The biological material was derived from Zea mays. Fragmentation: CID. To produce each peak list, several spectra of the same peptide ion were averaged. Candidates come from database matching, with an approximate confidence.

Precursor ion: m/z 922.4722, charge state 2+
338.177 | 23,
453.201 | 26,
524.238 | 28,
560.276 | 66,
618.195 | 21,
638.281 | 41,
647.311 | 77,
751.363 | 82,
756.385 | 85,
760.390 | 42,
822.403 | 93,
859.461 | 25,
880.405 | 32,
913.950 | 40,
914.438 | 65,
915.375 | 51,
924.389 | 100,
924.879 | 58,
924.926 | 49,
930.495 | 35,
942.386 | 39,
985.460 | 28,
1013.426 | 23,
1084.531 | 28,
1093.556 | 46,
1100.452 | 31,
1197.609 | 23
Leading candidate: TVHDANIYAVISPQMGK
How sure: 99%
Modifications: none
Chemical formula: C81H130N22O25S
Theoretical neutral mass: 1842.9298 Da
Share of listed intensity explained: 61%
Bond coverage: 11 of 16
Residues whose order the peaks leave open: T1-V2, P13-K17
Peaks accounted for:
560.276  y5
647.311  y6
760.390  y7
859.461  y8
930.495  y9
1093.556  y10
822.403  y15 2+
338.177  b3
453.201  b4
524.238  b5
638.281  b6
751.363  b7
985.460  b9
1084.531  b10
1197.609  b11
913.950  p-NH3 2+
914.438  p-NH3 2+ 13C